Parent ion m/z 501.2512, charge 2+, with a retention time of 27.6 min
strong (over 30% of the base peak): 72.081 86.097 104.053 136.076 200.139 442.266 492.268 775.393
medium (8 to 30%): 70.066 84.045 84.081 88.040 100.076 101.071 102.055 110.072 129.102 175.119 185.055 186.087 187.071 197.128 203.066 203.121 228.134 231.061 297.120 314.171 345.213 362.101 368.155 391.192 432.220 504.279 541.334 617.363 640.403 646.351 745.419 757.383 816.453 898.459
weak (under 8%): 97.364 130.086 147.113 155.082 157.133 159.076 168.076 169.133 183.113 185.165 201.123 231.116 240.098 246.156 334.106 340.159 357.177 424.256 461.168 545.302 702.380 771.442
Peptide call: DDMVVPPTK
ID confidence: 0.99
Error: -2.1 ppm | Explained intensity: 40% | Bond coverage: 6 of 8 | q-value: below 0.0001 | Source protein: DNA-directed RNA polymerase subunit beta' (rpoC, A1B017) | Protein's organism: Paracoccus denitrificans | Measured neutral mass: 1000.488 Da
Matched peaks:
ion	m/z
y4+	442.266
imm(M)	104.053
imm(V)	72.081
y5+	541.334
b3+	362.101
b2+	231.061
imm(P)	70.066
a1+	88.040
y1-H2O+	129.102
y6+	640.403
y3+	345.213
imm(K-NH3)	84.081
a2+	203.066
y1+	147.113
b4+	461.168
y7+	771.442
y4-H2O+	424.256
a3+	334.106
y1-NH3+	130.086
Further peaks fit a co-eluting peptide: QGAGAILTDR (2+), giving y1+ 175.119, b2+ 186.087, y3+ 391.192, y4+ 504.279, y5+ 617.363, y7+ 745.419, y8+ 816.453

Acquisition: Species of origin: Paracoccus denitrificans SD1. Sample conditions: material: cells. The peptides result from digestion with trypsin. The mass spectrometer used was Orbitrap Exploris 480, with HCD as the fragmentation method.